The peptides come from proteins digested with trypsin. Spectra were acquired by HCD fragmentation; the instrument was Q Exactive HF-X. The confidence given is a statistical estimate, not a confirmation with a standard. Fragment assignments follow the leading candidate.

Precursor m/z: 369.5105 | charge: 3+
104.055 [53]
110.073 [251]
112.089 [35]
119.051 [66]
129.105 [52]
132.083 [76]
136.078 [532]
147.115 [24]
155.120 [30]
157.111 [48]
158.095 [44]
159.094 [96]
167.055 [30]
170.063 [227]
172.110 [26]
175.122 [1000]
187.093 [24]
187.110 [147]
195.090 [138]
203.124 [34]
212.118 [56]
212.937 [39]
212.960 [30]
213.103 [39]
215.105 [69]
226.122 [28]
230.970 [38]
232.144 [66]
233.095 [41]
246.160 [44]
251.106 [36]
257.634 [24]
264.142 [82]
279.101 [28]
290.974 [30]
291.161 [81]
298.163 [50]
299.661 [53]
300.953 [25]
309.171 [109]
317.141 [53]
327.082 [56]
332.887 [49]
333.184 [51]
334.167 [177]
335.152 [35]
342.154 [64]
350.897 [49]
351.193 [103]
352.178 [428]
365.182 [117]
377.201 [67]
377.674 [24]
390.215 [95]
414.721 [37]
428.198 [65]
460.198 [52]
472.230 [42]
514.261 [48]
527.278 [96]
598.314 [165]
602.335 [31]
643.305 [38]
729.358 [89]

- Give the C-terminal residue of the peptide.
  Arginine, written R.

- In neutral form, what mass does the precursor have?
  Computed: 1105.510 Da. Method: (m/z − 1.00728) × 3.

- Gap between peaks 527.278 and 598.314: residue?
  Gap 71.036: alanine (A), residue mass 71.037.

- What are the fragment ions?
  104.055 Imm-M | 110.073 Imm-H | 112.089 Imm-R-NH3 | 136.078 Imm-Y | 157.111 y1-H2O | 158.095 y1-NH3 | 175.122 y1 | 187.110 DV-CO internal | 215.105 DV internal | 251.106 a2 | 264.142 y4^2 | 279.101 b2 | 299.661 y5^2 | 365.182 y6^2 | 390.215 y3 | 414.721 y7^2 | 472.230 y8^2 | 527.278 y4 | 598.314 y5 | 729.358 y6

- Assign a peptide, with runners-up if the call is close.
  YDVMAHSQR (confident, 99%)

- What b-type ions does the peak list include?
  b2.

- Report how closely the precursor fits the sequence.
  From the calculated m/z, 369.5064, an error of +11.0 ppm follows.

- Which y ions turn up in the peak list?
  y1, y3, y4, y5, y6, y7 and y8.